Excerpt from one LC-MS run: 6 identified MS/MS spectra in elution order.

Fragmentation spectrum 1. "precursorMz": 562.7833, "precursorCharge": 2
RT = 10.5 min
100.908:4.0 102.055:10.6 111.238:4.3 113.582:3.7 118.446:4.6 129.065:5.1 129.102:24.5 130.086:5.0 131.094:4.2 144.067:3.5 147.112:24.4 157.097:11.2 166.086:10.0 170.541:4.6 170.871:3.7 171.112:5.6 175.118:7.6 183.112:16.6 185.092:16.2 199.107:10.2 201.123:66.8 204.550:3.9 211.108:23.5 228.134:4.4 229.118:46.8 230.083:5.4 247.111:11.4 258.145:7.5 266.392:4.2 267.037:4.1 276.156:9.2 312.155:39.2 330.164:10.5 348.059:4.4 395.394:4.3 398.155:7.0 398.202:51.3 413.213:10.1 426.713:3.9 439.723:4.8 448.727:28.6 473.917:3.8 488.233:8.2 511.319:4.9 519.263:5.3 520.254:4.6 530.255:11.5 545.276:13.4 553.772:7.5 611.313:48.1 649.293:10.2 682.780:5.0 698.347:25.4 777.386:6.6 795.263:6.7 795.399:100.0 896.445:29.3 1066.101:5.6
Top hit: EVTPSPTHEK [99%]
Modified residues: none; Backbone bonds with an ion: 6 of 9; From protein: Uncharacterized protein (MARPO_0081s0068, A0A2R6WKH0)
Peak labels:
m/z 147.11: y(1)
m/z 276.16: y(2)
m/z 413.21: y(3)
m/z 698.35: y(6)
m/z 795.40: y(7)
m/z 398.20: y(7)(2+)
m/z 896.45: y(8)
m/z 448.73: y(8)(2+)
m/z 229.12: b(2)
m/z 330.16: b(3)
m/z 129.10: y(1)-H2O
m/z 130.09: y(1)-NH3
m/z 258.15: y(2)-H2O
m/z 777.39: y(7)-H2O
m/z 439.72: y(8)-H2O(2+)
m/z 211.11: b(2)-H2O
m/z 312.16: b(3)-H2O
m/z 102.06: a(1)
m/z 201.12: a(2)
m/z 553.77: precursor-H2O(2+)
m/z 157.10: internal PS-CO
m/z 171.11: internal TP-CO
m/z 185.09: internal PS
m/z 199.11: internal TP
m/z 520.25: internal PSPTH
m/z 649.29: internal PSPTHE

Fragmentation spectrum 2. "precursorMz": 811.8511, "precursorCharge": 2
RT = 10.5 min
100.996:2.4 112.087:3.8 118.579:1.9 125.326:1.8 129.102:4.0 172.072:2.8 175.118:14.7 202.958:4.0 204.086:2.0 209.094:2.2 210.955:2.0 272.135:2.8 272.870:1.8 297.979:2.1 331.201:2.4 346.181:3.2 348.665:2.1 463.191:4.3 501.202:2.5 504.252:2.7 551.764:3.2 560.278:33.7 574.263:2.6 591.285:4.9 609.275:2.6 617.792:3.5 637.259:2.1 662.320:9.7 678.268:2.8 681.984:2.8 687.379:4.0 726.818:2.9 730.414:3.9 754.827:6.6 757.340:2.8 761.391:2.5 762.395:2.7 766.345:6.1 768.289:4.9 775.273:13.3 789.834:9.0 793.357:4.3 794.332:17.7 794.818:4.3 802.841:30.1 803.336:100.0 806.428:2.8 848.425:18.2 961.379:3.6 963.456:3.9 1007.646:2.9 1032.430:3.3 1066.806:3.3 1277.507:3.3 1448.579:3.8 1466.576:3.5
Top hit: NGGC(cam)DRDSVASGTGNR [99%]
Modified residues: carbamidomethylation on C4; Backbone bonds with an ion: 12 of 15; From protein: Uncharacterized protein (AXG93_2193s1040, A0A176VRI4)
Peak labels:
m/z 175.12: y(1)
m/z 346.18: y(3)
m/z 504.25: y(5)
m/z 591.29: y(6)
m/z 662.32: y(7)
m/z 761.39: y(8)
m/z 848.43: y(9)
m/z 963.46: y(10)
m/z 560.28: y(11)(2+)
m/z 617.79: y(12)(2+)
m/z 754.83: y(15)(2+)
m/z 172.07: b(2)
m/z 775.27: b(7)
m/z 961.38: b(9)
m/z 1277.51: b(13)
m/z 1448.58: b(15)
m/z 272.14: y(2)-NH3
m/z 574.26: y(6)-NH3
m/z 551.76: y(11)-NH3(2+)
m/z 609.28: y(12)-NH3(2+)
m/z 802.84: precursor-H2O(2+)
m/z 803.34: precursor-NH3(2+)
m/z 112.09: immonium R-NH3

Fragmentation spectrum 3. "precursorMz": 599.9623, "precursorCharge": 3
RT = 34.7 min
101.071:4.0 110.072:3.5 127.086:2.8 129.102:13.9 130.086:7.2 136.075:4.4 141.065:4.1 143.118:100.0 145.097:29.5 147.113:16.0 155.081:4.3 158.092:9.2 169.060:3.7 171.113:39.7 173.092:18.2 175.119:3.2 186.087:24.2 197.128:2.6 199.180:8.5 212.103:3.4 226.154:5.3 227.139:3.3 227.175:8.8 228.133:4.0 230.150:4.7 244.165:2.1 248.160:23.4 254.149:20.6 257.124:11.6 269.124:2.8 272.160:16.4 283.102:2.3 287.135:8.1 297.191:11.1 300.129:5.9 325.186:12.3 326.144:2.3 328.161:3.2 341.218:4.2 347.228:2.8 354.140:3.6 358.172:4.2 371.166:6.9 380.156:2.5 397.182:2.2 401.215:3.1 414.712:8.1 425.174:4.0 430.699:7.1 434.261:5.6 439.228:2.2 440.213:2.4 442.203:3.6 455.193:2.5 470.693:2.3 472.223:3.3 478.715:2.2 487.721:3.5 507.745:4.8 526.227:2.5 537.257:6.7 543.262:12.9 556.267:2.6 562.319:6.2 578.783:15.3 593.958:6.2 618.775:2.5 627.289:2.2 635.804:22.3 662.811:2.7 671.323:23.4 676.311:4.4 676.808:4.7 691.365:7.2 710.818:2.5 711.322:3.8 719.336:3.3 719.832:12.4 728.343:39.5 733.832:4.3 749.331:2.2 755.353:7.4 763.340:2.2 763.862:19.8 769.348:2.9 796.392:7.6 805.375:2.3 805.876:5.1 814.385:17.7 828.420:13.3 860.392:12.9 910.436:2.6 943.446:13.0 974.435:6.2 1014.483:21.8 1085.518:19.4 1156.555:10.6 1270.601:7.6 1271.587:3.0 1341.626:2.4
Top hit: GLTANANAAADHEQSVTK [99%]
Modified residues: none; Backbone bonds with an ion: 16 of 17; From protein: Uncharacterized protein (AXG93_3556s1030, A0A176WJB8)
Peak labels:
m/z 147.11: y(1)
m/z 248.16: y(2)
m/z 347.23: y(3)
m/z 434.26: y(4)
m/z 562.32: y(5)
m/z 691.37: y(6)
m/z 828.42: y(7)
m/z 414.71: y(7)(2+)
m/z 943.45: y(8)
m/z 472.22: y(8)(2+)
m/z 1014.48: y(9)
m/z 507.75: y(9)(2+)
m/z 1085.52: y(10)
m/z 543.26: y(10)(2+)
m/z 1156.56: y(11)
m/z 578.78: y(11)(2+)
m/z 1270.60: y(12)
m/z 635.80: y(12)(2+)
m/z 1341.63: y(13)
m/z 671.32: y(13)(2+)
m/z 728.34: y(14)(2+)
m/z 763.86: y(15)(2+)
m/z 814.39: y(16)(2+)
m/z 171.11: b(2)
m/z 272.16: b(3)
m/z 129.10: y(1)-H2O
m/z 130.09: y(1)-NH3
m/z 230.15: y(2)-H2O
m/z 627.29: y(12)-NH3(2+)
m/z 662.81: y(13)-NH3(2+)
m/z 719.34: y(14)-H2O(2+)
m/z 719.83: y(14)-NH3(2+)
m/z 755.35: y(15)-NH3(2+)
m/z 805.38: y(16)-H2O(2+)
m/z 805.88: y(16)-NH3(2+)
m/z 254.15: b(3)-H2O
m/z 325.19: b(4)-H2O
m/z 439.23: b(5)-H2O
m/z 440.21: b(5)-NH3
m/z 143.12: a(2)
m/z 244.17: a(3)
m/z 593.96: precursor-H2O(3+)
m/z 145.10: internal TA-CO
m/z 155.08: internal TA-H2O
m/z 158.09: internal AN-CO
m/z 173.09: internal TA
m/z 186.09: internal AN
m/z 257.12: internal ANA
m/z 269.12: internal TAN-H2O
m/z 287.14: internal TAN
m/z 300.13: internal NAN
m/z 328.16: internal ANAA
m/z 358.17: internal TANA
m/z 371.17: internal ANAN
m/z 101.07: immonium Q
m/z 110.07: immonium H

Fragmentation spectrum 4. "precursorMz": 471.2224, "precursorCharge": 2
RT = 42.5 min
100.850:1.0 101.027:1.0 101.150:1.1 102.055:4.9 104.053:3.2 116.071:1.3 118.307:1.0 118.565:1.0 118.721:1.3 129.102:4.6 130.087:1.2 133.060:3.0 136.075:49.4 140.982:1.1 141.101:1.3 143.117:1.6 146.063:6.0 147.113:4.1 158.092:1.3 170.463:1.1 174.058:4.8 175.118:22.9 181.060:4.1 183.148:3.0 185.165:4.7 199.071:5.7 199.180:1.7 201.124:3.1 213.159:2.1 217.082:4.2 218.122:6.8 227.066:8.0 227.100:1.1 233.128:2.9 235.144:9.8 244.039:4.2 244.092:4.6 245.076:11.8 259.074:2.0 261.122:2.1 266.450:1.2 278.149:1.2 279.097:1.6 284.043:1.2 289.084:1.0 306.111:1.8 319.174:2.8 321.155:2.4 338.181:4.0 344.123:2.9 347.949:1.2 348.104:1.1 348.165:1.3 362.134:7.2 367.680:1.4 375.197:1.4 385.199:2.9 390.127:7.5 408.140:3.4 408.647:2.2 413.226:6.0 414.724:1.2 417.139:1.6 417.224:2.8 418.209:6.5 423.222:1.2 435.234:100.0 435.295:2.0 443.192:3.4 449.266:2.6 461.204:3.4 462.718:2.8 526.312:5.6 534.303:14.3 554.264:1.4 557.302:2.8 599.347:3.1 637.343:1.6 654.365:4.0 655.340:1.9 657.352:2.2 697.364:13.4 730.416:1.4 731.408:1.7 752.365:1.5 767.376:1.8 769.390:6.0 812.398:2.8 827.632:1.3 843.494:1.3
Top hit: EDYVPYR [99%]
Modified residues: none; Backbone bonds with an ion: 6 of 6
Peak labels:
m/z 175.12: y(1)
m/z 338.18: y(2)
m/z 435.23: y(3)
m/z 534.30: y(4)
m/z 697.36: y(5)
m/z 812.40: y(6)
m/z 245.08: b(2)
m/z 408.14: b(3)
m/z 158.09: y(1)-NH3
m/z 321.16: y(2)-NH3
m/z 417.22: y(3)-H2O
m/z 418.21: y(3)-NH3
m/z 227.07: b(2)-H2O
m/z 390.13: b(3)-H2O
m/z 102.06: a(1)
m/z 217.08: a(2)
m/z 233.13: internal PY-CO
m/z 261.12: internal PY
m/z 279.10: internal DY
m/z 136.08: immonium Y

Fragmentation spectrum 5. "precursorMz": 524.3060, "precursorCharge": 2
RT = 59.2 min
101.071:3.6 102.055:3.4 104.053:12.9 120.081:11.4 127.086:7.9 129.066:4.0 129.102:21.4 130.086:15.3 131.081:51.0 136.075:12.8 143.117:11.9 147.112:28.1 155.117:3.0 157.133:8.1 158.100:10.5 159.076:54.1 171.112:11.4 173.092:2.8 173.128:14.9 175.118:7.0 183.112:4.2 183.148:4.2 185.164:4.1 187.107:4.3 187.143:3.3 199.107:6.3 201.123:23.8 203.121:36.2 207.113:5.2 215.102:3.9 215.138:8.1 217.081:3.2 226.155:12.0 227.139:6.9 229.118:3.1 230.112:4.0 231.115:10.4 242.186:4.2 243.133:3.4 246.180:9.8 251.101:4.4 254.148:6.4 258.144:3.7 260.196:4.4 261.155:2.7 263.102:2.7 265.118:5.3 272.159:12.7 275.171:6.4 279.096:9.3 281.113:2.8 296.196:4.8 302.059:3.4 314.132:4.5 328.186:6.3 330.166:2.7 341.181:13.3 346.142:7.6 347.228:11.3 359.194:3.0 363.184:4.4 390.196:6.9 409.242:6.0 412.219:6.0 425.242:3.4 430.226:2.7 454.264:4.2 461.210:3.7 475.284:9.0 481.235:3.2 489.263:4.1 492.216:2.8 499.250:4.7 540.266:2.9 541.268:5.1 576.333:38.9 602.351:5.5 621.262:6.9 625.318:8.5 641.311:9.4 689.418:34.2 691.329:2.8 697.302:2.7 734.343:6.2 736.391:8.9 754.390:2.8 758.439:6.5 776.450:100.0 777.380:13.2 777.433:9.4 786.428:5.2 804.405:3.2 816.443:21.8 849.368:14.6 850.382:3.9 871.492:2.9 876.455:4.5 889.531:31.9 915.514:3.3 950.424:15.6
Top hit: SALSITQSLK [99%]
Modified residues: none; Backbone bonds with an ion: 8 of 9; From protein: phospholipase D (MARPO_0353s0001, A0A2R6VYY9)
Peak labels:
m/z 147.11: y(1)
m/z 260.20: y(2)
m/z 347.23: y(3)
m/z 475.28: y(4)
m/z 576.33: y(5)
m/z 689.42: y(6)
m/z 776.45: y(7)
m/z 889.53: y(8)
m/z 159.08: b(2)
m/z 272.16: b(3)
m/z 359.19: b(4)
m/z 129.10: y(1)-H2O
m/z 130.09: y(1)-NH3
m/z 242.19: y(2)-H2O
m/z 758.44: y(7)-H2O
m/z 254.15: b(3)-H2O
m/z 341.18: b(4)-H2O
m/z 454.26: b(5)-H2O
m/z 131.08: a(2)
m/z 173.13: internal LS-CO
m/z 183.11: internal LS-H2O
m/z 187.14: internal IT-CO
m/z 201.12: internal LS
m/z 215.14: internal IT
m/z 230.11: internal TQ
m/z 430.23: internal SITQ
m/z 101.07: immonium Q

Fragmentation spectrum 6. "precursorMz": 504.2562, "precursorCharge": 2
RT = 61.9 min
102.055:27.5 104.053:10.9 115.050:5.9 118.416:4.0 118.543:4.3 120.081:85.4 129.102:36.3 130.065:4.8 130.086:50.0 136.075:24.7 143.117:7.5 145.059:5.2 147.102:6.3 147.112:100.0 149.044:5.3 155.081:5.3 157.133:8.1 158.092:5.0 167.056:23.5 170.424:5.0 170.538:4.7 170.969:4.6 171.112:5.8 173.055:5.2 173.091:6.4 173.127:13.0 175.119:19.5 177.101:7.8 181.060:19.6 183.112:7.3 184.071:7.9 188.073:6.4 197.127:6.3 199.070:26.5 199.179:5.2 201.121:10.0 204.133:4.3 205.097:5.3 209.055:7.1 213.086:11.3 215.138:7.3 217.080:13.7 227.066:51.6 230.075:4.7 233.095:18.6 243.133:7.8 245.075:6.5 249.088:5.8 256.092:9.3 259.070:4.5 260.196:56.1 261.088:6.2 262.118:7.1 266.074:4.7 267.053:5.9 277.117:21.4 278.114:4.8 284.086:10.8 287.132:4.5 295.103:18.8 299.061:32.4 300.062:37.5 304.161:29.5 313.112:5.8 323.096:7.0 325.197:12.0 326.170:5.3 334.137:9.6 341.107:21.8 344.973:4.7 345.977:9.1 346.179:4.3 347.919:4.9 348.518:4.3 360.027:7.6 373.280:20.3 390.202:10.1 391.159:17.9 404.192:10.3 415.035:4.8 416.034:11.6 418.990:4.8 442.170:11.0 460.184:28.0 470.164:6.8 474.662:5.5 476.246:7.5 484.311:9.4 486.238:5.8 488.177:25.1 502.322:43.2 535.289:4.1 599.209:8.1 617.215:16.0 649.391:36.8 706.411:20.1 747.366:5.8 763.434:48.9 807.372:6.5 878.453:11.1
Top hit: EDGGFEIIK [99%]
Modified residues: none; Backbone bonds with an ion: 8 of 8
Peak labels:
m/z 147.11: y(1)
m/z 260.20: y(2)
m/z 373.28: y(3)
m/z 502.32: y(4)
m/z 649.39: y(5)
m/z 325.20: y(5)(2+)
m/z 706.41: y(6)
m/z 763.43: y(7)
m/z 878.45: y(8)
m/z 245.08: b(2)
m/z 129.10: y(1)-H2O
m/z 130.09: y(1)-NH3
m/z 484.31: y(4)-H2O
m/z 227.07: b(2)-H2O
m/z 284.09: b(3)-H2O
m/z 341.11: b(4)-H2O
m/z 488.18: b(5)-H2O
m/z 617.22: b(6)-H2O
m/z 102.06: a(1)
m/z 217.08: a(2)
m/z 115.05: internal GG
m/z 145.06: internal DG-CO
m/z 173.06: internal DG
m/z 177.10: internal GF-CO
m/z 205.10: internal GF
m/z 215.14: internal EI-CO
m/z 230.08: internal DGG
m/z 243.13: internal EI
m/z 262.12: internal GGF
m/z 277.12: internal FE
m/z 334.14: internal GFE
m/z 390.20: internal FEI
m/z 391.16: internal GGFE
m/z 120.08: immonium F

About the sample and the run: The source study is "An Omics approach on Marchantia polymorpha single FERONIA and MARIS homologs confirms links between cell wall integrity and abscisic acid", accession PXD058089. The sample analysed here came from Marchantia polymorpha. Recorded for this sample: run type: fraction series; material: thallus with rhizoids; pooled conditions: Tak-1, Tak-2, Mpfer-1, Mpmri-1; extract: strong cation exchange fractionation; fraction: SCX fraction 5. Proteolysis: trypsin. Instrument used: Q Exactive Plus. Fragmentation used: HCD.